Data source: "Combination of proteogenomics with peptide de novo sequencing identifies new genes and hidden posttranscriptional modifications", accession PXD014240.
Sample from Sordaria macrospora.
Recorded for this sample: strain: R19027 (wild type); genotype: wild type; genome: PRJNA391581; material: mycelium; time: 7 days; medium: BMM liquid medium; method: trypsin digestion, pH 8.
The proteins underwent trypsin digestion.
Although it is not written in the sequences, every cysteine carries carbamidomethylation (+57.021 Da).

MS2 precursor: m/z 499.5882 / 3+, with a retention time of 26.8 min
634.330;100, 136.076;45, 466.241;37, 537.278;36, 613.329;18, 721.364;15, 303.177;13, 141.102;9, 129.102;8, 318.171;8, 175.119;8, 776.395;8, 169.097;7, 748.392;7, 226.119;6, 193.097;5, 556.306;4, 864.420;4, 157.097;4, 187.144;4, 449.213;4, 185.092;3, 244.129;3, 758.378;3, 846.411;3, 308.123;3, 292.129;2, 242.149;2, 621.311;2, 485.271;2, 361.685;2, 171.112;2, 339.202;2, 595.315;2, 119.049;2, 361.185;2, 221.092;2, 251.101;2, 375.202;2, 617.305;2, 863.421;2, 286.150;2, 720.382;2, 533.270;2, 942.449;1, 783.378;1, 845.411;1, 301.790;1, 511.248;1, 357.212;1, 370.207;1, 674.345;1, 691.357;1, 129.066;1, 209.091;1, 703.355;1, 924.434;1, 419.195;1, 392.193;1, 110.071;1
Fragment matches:
int(GA) 129.066
imm(Y) 136.076
int(PA-CO) 141.102
int(SP-CO) 157.097
int(PA) 169.097
int(LG) 171.112
y1 175.119
int(SP) 185.092
int(GY-CO) 193.097
int(GY) 221.092
b2-H2O 226.119
int(LGA) 242.149
b2 244.129
int(YS) 251.101
y3-NH3 286.150
int(AGY) 292.129
y3 303.177
int(GYS) 308.123
b3-H2O 339.202
b3 357.212
y7++ 361.185
int(YSPA) 419.195
y4-NH3 449.213
y4 466.241
b5 485.271
y5 537.278
b6 556.306
b7-H2O 595.315
b7 613.329
y6-NH3 617.305
y6 634.330
y14++ 691.357
y7-H2O 703.355
y7 721.364
b8-H2O 758.378
b8 776.395
b9-H2O 845.411
b9 863.421
Matches:
#1 DKLGAAGYSPAYGAR, probability 0.99
Formula: C66H101N19O21; Calculated mass: 1495.7419 Da; Matched intensity: 86%; Bond coverage: 12 of 14; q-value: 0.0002; Stretches of unproven order: G4-A5, G13-A14